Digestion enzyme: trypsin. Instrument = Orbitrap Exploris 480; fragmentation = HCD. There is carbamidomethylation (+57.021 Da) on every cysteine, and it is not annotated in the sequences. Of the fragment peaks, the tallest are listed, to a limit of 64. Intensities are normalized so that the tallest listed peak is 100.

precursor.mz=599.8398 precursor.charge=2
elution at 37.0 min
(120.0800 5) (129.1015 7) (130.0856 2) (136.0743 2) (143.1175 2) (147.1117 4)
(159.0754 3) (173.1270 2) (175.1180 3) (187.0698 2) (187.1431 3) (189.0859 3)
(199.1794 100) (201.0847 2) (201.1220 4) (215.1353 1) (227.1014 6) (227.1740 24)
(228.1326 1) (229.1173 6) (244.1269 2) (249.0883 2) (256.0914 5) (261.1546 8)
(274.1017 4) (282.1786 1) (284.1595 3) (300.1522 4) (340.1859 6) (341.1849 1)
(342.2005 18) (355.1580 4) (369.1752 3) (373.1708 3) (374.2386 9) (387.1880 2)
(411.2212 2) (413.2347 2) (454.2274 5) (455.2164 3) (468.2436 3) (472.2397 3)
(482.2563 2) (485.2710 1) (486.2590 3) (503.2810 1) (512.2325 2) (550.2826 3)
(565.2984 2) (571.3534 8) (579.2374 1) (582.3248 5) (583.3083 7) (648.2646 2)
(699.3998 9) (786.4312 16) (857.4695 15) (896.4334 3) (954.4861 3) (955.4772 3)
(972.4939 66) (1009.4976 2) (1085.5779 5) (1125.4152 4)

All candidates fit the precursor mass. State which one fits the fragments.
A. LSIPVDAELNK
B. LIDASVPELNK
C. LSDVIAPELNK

Pick B, LIDASVPELNK. The counts of b and y ions that match are 6 for A, 12 for B and 6 for C.

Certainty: 0.99
Identified fragments:
m/z 129.1015: y1-H2O
m/z 130.0856: y1-NH3
m/z 147.1117: y1
m/z 159.0754: internal-AS
m/z 187.0698: internal-DA
m/z 199.1794: a2
m/z 201.1220: internal-ID-CO
m/z 227.1014: internal-PE
m/z 227.1740: b2
m/z 228.1326: internal-LN
m/z 229.1173: internal-ID
m/z 244.1269: y2-NH3
m/z 256.0914: internal-DAS-H2O
m/z 261.1546: y2
m/z 274.1017: internal-DAS
m/z 284.1595: internal-SVP
m/z 300.1522: internal-IDA
m/z 340.1859: internal-PEL
m/z 342.2005: b3
m/z 373.1708: internal-DASV
m/z 374.2386: y3
m/z 387.1880: internal-IDAS
m/z 413.2347: b4
m/z 454.2274: internal-PELN
m/z 482.2563: b5-H2O
m/z 485.2710: y4-H2O
m/z 503.2810: y4
m/z 582.3248: y5-H2O
m/z 583.3083: y5-NH3
m/z 699.3998: y6
m/z 786.4312: y7
m/z 857.4695: y8
m/z 954.4861: y9-H2O
m/z 972.4939: y9
m/z 1085.5779: y10